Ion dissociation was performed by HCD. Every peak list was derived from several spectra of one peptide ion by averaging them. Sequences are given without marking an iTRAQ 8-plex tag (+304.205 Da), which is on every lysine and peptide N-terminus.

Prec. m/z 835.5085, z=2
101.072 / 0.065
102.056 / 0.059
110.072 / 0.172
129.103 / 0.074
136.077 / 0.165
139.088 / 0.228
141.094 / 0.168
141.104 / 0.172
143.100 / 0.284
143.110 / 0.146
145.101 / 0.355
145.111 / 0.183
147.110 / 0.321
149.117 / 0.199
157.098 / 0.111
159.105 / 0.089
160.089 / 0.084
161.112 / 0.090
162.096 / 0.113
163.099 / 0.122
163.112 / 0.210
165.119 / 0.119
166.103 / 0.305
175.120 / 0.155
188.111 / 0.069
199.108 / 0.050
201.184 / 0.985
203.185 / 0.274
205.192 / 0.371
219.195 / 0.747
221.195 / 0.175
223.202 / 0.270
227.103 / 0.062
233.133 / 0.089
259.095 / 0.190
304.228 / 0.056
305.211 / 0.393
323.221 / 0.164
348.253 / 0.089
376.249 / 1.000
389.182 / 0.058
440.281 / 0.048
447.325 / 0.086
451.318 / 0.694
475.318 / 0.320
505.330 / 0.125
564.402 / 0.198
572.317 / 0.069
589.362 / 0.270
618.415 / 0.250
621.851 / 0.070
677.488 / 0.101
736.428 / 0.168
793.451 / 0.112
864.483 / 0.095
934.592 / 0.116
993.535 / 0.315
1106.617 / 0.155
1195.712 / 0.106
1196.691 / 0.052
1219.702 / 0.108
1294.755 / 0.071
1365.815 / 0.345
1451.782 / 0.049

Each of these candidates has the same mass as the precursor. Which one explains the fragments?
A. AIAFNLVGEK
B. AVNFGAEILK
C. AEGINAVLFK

Choice B, AVNFGAEILK. Matched b and y ions per candidate: 6 for A, 15 for B and 4 for C.

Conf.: 0.99
Fragment assignments:
imm. E	102.06
tag ion	305.21
a1	348.25
b1	376.25
a2	447.33
y1	451.32
b2	475.32
y2	564.40
b3	589.36
y3	677.49
b4	736.43
b5	793.45
b6	864.48
y6	934.59
b7	993.54
b8	1106.62
y8	1195.71
b9	1219.70
y9	1294.76